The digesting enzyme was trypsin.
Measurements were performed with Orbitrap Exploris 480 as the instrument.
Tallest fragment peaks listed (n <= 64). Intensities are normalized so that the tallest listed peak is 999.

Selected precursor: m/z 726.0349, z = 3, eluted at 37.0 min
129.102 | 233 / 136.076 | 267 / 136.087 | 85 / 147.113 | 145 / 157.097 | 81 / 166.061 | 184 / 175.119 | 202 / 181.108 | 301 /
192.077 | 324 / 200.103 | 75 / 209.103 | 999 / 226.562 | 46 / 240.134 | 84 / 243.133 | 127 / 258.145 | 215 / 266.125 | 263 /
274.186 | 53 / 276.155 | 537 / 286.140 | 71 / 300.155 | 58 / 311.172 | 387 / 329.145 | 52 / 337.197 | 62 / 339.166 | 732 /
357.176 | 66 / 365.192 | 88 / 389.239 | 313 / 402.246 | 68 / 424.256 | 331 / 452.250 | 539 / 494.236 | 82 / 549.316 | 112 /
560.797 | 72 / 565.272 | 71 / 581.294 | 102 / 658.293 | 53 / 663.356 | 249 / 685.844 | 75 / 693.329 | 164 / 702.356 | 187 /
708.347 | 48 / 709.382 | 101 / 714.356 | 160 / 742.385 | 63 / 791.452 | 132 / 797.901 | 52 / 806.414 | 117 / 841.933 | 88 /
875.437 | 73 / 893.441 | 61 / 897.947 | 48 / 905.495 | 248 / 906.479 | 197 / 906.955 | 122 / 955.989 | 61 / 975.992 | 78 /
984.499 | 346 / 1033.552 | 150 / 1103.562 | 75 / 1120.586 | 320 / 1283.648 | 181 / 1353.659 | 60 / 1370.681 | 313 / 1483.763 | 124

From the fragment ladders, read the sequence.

With m/z 726.0349 and charge 3+, the precursor has a neutral mass of 2175.083 Da.

y series, C-terminal residue first, counted from water plus a proton (19.018):
y1 175.119: +156.101 = R
y2 274.186: +99.067 = V
y3 402.246: +128.060 = Q
y4 549.316: +147.070 = F
y5 663.356: +114.040 = N
y6 791.452: +128.096 = K
y7 905.495: +114.043 = N
y8 1033.552: +128.057 = Q
y9 1120.586: +87.034 = S
y10 1283.648: +163.062 = Y
y11 1370.681: +87.033 = S
y12 1483.763: +113.082 = L/I
Last y -> MH+ (whole peptide): 692.33 = unidentified residues

b ladder as read from the N-terminus, with a proton (1.007) as the base:
b2 209.103: +208.096 = a gap consistent with A + H
b3 266.125: +57.022 = G
b4 365.192: +99.067 = V
b5 494.236: +129.044 = E
b6 565.272: +71.036 = A
b7 693.329: +128.057 = Q
b8 806.414: +113.085 = L/I
b9 893.441: +87.027 = S

These steps get as far as [gap 208.096]GVEAQLSYSQNKNFQVR, leaving the gaps open. Mass does not tell L from I, so L stands for either.

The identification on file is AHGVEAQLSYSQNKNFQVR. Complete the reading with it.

- AH: calculated 208.096, observed 208.096
Total: 2175.082 Da calculated, 2175.083 Da from the precursor.

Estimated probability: 99%
What each peak is:
* 129.102 = int(GV-CO)
* 136.076 = Imm-Y
* 157.097 = int(GV)
* 175.119 = y1+
* 181.108 = a2+
* 200.103 = int(AQ)
* 209.103 = b2+
* 266.125 = b3+
* 274.186 = y2+
* 286.140 = int(GVE)
* 300.155 = int(VEA)
* 329.145 = int(EAQ)
* 337.197 = a4+
* 357.176 = int(GVEA)
* 365.192 = b4+
* 402.246 = y3+
* 494.236 = b5+
* 549.316 = y4+
* 560.797 = y9++
* 565.272 = b6+
* 663.356 = y5+
* 685.844 = y11++
* 693.329 = b7+
* 702.356 = y18+++
* 742.385 = y12++
* 791.452 = y6+
* 797.901 = y13-NH3++
* 806.414 = b8+
* 841.933 = y14++
* 875.437 = b9-H2O+
* 893.441 = b9+
* 897.947 = y15-NH3++
* 905.495 = y7+
* 955.989 = y16++
* 975.992 = y17-NH3++
* 984.499 = y17++
* 1033.552 = y8+
* 1103.562 = y9-NH3+
* 1120.586 = y9+
* 1283.648 = y10+
* 1353.659 = y11-NH3+
* 1370.681 = y11+
* 1483.763 = y12+